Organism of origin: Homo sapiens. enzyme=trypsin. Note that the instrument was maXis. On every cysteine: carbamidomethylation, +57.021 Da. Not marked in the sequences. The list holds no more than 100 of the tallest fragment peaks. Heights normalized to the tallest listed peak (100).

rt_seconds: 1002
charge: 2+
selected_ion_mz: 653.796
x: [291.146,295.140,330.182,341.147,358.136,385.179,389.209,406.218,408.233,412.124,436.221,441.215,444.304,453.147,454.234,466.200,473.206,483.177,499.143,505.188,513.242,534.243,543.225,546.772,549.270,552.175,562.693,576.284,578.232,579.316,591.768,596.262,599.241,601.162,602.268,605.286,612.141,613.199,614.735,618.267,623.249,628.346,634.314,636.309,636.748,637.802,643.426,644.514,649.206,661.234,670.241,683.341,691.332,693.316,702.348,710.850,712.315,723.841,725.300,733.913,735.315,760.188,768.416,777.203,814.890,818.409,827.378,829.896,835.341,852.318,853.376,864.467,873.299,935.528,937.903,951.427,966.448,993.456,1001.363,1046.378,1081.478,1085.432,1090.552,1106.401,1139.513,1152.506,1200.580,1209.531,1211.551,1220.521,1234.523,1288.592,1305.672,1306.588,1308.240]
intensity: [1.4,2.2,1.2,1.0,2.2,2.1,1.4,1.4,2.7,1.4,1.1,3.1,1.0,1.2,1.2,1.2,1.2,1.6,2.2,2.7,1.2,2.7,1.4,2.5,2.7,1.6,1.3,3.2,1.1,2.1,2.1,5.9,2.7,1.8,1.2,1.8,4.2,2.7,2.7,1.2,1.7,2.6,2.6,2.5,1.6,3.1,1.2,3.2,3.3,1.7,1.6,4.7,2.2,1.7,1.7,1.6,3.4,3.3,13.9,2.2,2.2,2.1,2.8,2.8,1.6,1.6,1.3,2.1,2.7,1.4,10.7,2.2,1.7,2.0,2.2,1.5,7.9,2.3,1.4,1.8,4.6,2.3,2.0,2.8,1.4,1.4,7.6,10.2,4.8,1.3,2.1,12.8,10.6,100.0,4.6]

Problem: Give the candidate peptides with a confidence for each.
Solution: PGADLQENFCR (secure, 99%)

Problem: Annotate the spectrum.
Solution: {"b4": 341.15, "b5-H2O": 436.22, "b5": 454.23, "y4": 596.26, "b7-H2O": 693.32, "y5": 725.30, "y6-H2O": 835.34, "y6": 853.38, "y7": 966.45, "y8": 1081.48, "y9": 1152.51, "y10": 1209.53, "precursor": 1306.59}

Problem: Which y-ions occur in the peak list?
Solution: y4, y5, y6, y7, y8, y9 and y10.

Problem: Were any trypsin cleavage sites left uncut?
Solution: No missed sites.